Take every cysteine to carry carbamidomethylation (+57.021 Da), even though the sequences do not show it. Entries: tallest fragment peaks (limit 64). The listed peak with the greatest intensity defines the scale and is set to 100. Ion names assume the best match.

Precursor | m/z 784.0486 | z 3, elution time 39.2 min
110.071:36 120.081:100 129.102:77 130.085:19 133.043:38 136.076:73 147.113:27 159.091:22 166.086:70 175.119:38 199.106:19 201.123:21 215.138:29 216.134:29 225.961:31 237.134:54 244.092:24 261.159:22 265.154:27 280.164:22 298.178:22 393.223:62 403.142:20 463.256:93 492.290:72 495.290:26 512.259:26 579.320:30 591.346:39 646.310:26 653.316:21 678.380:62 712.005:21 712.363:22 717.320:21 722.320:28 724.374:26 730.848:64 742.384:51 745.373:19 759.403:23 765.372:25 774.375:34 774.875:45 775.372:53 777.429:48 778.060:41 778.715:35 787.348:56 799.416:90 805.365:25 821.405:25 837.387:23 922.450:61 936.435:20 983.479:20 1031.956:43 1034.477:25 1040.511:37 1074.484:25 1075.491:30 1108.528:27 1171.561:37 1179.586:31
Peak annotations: [(166.086, "y1"), (265.154, "y2"), (463.256, "y4"), (591.346, "y5"), (678.380, "y6"), (1179.586, "y10"), (237.134, "b2"), (393.223, "b4"), (492.290, "b5"), (579.320, "b6"), (742.384, "b7"), (799.416, "b8"), (983.479, "b10"), (1040.511, "b11"), (1171.561, "b12"), (787.348, "b15 2+"), (724.374, "b7-H2O"), (1034.477, "b20-H2O 2+"), (199.106, "int(PT)"), (201.123, "int(TV)"), (216.134, "int(SK)"), (280.164, "int(PTV-H2O)"), (298.178, "int(PTV)"), (110.071, "imm H"), (120.081, "imm F"), (133.043, "imm C(cam)"), (136.076, "imm Y")]
Candidate sequences: {"VHGVVSYGPSGMCNQVSKPTVF": "confident, 99%"}
Mods: only the fixed ones | Elemental formula: C103H160N28O31S2 | Mass error: -0.3 ppm | Explained intensity: 52% | Cleavages seen: 15 of 21 | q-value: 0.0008 | Peptide ends: one end was not made by the enzyme

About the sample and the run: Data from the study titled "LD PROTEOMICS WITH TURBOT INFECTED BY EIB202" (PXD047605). The sample was sourced from Scophthalmus maximus. Digestion enzyme: trypsin. Spectra were recorded on Q Exactive HF using HCD fragmentation.